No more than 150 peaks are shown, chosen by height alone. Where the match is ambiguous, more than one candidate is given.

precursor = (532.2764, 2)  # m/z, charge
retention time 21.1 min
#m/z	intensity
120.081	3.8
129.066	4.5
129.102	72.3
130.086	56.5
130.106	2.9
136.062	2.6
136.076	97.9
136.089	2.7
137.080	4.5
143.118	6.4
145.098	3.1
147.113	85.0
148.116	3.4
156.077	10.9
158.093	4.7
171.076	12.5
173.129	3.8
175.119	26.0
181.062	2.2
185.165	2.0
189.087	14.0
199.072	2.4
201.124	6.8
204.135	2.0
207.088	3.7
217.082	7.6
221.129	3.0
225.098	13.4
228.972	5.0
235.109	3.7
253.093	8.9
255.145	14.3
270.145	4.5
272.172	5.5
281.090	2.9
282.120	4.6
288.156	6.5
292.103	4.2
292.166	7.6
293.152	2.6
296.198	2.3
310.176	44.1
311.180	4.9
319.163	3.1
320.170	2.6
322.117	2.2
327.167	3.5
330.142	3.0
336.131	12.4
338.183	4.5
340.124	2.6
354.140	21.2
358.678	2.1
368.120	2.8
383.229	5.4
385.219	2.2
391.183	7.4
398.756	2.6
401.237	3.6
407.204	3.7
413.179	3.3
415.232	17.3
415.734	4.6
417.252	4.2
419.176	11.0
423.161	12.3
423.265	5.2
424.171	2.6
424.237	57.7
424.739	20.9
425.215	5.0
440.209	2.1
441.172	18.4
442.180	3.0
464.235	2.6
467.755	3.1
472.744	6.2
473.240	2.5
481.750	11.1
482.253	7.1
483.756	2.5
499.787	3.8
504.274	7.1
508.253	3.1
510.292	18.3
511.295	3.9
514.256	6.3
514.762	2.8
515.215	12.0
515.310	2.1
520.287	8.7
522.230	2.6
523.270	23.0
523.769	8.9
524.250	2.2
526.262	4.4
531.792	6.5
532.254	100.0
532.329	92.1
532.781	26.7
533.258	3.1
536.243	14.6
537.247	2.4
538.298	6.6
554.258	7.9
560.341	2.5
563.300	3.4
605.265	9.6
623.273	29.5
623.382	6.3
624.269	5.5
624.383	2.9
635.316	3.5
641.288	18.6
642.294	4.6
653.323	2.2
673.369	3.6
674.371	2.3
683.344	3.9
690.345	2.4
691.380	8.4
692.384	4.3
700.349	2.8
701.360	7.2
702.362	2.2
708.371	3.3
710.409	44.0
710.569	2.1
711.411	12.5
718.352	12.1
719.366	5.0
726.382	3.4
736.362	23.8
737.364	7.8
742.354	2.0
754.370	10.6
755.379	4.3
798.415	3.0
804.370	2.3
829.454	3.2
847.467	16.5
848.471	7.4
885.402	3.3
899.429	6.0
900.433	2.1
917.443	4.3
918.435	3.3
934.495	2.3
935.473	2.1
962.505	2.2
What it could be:
1. TDHSISLYK, probability 0.99
Mods: none
Elemental formula: C47H74N12O16
Calculated monoisotopic mass: 1062.5346 Da
Precursor mass error: +3.5 ppm
Cleavages seen: 8 of 8
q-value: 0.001
Neutral mass: 1062.538 Da
Specificity: one end was not made by the enzyme
Labelled peaks: 147.113 is y1 | 310.176 is y2 | 423.265 is y3 | 510.292 is y4 | 623.382 is y5 | 710.409 is y6 | 847.467 is y7 | 424.237 is y7²⁺ | 962.505 is y8 | 481.750 is y8²⁺ | 217.082 is b2 | 354.140 is b3 | 441.172 is b4 | 554.258 is b5 | 641.288 is b6 | 754.370 is b7 | 917.443 is b8 | 129.102 is y1-H2O | 130.086 is y1-NH3 | 292.166 is y2-H2O | 293.152 is y2-NH3 | 829.454 is y7-H2O | 415.232 is y7-H2O²⁺ | 472.744 is y8-H2O²⁺ | 199.072 is b2-H2O | 336.131 is b3-H2O | 423.161 is b4-H2O | 536.243 is b5-H2O | 623.273 is b6-H2O | 736.362 is b7-H2O | 899.429 is b8-H2O | 189.087 is a2 | 413.179 is a4 | 526.262 is a5 | 726.382 is a7 | 523.270 is prec-H2O²⁺ | 173.129 is internal-SI-CO | 201.124 is internal-SI | 207.088 is internal-HS-H2O | 225.098 is internal-HS | 253.093 is internal-DH | 270.145 is internal-SIS-H2O | 288.156 is internal-SIS | 320.170 is internal-HSI-H2O | 322.117 is internal-DHS-H2O | 338.183 is internal-HSI | 340.124 is internal-DHS | 401.237 is internal-SISL | 425.215 is internal-HSIS | 136.076 is imm. Y | 130.106 is y1-H2O+i | 137.080 is imm. Y+i | 148.116 is y1+i | 311.180 is y2+i | 415.734 is y7-H2O²⁺+i | 424.739 is y7²⁺+i | 482.253 is y8²⁺+i | 511.295 is y4+i | 523.769 is prec-H2O²⁺+i | 537.247 is b5-H2O+i | 624.383 is y5+i | 642.294 is b6+i | 711.411 is y6+i | 737.364 is b7-H2O+i | 755.379 is b7+i | 848.471 is y7+i | 900.433 is b8-H2O+i

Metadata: Proteolysis: trypsin. Setup: Orbitrap Exploris 480, HCD.